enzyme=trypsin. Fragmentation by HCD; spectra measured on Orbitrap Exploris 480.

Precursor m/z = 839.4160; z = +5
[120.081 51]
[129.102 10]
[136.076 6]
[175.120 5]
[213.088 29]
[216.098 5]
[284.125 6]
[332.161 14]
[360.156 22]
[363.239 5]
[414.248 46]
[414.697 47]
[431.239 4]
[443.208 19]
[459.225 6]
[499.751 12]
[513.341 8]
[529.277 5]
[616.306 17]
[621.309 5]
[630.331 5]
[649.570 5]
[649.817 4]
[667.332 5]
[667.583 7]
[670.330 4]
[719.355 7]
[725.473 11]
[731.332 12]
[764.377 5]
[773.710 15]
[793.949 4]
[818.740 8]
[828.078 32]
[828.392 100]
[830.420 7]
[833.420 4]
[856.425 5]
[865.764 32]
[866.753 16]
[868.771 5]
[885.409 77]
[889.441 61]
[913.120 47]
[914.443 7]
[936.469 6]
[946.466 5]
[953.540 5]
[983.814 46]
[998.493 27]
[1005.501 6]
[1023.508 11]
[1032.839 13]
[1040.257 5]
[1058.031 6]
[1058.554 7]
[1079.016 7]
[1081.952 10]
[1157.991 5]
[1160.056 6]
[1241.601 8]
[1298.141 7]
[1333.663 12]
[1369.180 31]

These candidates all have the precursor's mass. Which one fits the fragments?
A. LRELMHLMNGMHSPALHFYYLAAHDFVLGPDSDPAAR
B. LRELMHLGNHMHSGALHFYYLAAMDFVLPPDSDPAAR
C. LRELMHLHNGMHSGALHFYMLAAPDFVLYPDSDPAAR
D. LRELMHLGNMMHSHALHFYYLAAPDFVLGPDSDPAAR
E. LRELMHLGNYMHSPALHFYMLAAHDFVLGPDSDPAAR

D.

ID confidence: 0.99
Fragment ions: 120.08 -> immonium F; 136.08 -> immonium Y; 175.12 -> y1; 213.09 -> int PD; 284.13 -> int APD; 360.16 -> int PDF; 414.25 -> y4; 414.70 -> y8^2; 443.21 -> y9^2; 459.23 -> int PDFV; 499.75 -> y10^2; 529.28 -> y5; 616.31 -> y6; 670.33 -> b17^3; 719.36 -> b18^3; 731.33 -> y7; 764.38 -> y15^2; 773.71 -> b19^3; 828.08 -> b20^3; 828.39 -> y8; 865.76 -> b21^3; 885.41 -> y9; 889.44 -> b22^3; 913.12 -> b23^3; 936.47 -> b16^2; 983.81 -> b25^3; 998.49 -> y10; 1032.84 -> b26^3; 1160.06 -> b19^2; 1241.60 -> b20^2; 1298.14 -> b21^2; 1333.66 -> b22^2; 1369.18 -> b23^2